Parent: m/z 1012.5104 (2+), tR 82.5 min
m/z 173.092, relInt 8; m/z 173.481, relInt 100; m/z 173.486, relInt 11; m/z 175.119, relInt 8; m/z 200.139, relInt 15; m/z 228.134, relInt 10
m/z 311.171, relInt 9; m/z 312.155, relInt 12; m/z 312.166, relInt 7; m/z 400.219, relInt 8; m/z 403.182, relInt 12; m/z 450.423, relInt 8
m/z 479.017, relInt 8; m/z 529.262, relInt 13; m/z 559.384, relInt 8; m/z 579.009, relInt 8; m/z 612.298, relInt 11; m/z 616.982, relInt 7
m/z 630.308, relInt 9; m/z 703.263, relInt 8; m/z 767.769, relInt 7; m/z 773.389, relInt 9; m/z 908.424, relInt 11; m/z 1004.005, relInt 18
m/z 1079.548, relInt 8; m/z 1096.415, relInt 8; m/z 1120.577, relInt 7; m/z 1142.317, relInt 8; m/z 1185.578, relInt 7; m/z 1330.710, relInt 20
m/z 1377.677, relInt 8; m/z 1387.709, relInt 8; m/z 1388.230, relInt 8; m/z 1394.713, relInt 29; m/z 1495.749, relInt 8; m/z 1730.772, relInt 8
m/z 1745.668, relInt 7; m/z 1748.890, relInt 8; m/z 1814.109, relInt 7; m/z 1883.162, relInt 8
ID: QVTAETPIYLANSM[+15.9949]NSLR
Confidence: 0.90
Formula: C86H142N24O30S; Calculated mass: 2023.0044 Da; Error: +0.9 ppm; Intensity explained: 41%; Cleavages seen: 6 of 17
Assigned peaks:
1394.713 → y12
1330.710 → y12-CH4SO
200.139 → a2
529.262 → b5
403.182 → internal-TAET
312.155 → b3-NH3
612.298 → b6-H2O
908.424 → y8
228.134 → b2
630.308 → b6
773.389 → y7-CH4SO
311.171 → b3-H2O
1377.677 → y12-NH3
1495.749 → y13
175.119 → y1
400.219 → b4
1120.577 → y10-CH4SO

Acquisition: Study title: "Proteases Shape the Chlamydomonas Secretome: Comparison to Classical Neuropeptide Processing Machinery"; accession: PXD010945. Sample from Chlamydomonas reinhardtii. Conditions of this sample: material: soluble secretome of mating gametes; extract: SDS-PAGE gel slice, tryptic digest. Proteolysis was carried out with trypsin. The instrument was Orbitrap Fusion, and the fragmentation method was HCD.